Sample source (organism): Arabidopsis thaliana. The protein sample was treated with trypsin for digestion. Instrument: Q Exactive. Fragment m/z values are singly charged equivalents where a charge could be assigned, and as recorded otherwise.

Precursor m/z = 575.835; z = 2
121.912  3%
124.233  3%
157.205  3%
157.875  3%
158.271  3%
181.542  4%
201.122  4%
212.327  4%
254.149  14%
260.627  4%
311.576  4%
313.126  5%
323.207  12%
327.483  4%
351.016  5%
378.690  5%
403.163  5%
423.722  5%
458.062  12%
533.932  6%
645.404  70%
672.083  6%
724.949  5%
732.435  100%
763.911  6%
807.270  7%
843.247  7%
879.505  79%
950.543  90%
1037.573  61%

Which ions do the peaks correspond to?
201.122 (b2) | 254.149 (b3-H2O) | 323.207 (y5 2+) | 645.404 (y5) | 732.435 (y6) | 879.505 (y7) | 950.543 (y8) | 1037.573 (y9)

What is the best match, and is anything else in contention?
LSAFSPLIFR
P(correct): 99%